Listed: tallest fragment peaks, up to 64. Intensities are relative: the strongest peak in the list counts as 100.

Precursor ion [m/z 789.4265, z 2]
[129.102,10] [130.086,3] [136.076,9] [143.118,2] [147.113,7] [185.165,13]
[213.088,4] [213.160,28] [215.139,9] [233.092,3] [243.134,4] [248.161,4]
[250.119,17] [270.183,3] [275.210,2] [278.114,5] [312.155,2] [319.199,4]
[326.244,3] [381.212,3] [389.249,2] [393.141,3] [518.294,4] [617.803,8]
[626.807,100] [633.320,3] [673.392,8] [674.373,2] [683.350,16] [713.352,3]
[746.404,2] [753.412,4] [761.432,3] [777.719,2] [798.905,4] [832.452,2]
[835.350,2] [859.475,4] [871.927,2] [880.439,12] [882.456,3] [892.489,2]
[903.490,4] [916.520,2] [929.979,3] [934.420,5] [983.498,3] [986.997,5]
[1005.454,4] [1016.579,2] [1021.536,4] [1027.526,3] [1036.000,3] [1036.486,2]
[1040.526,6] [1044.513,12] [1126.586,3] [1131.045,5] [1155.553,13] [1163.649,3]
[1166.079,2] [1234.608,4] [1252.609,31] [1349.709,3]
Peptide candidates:
  LVLPN[+0.9840]GTESTFVATK (99%)
Mods: deamidation on N5
Calculated monoisotopic mass: 1576.8348 Da
Precursor mass error: +2.3 ppm
Intensity explained: 58%
Bonds covered: 10 of 14
From protein: Amidohydrolase (Celly_0272, F0RH69)
Protein positions: 508-522
Organism: Cellulophaga lytica
Residues whose order the peaks leave open: L1-V2, S9-V12
Ions assigned:
mz,ion
147.113,y1
248.161,y2
319.199,y3
753.412,y7
882.456,y8
983.498,y9
1040.526,y10
1155.553,y11
1252.609,y12
626.807,y12²⁺
683.350,y13²⁺
213.160,b2
326.244,b3
129.102,y1-H2O
130.086,y1-NH3
617.803,y12-H2O²⁺
185.165,a2
213.088,internal PN[+0.9840]

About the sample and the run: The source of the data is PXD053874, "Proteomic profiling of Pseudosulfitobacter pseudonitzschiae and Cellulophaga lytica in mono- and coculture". Species listed for the study: Cellulophaga lytica and Pseudosulfitobacter pseudonitzschiae. Sample conditions: material: cells from agar colonies; medium: RMAR agar (1.2% agar). Digestion was done with trypsin. MS2 spectra: HCD, acquired on Orbitrap Exploris 480.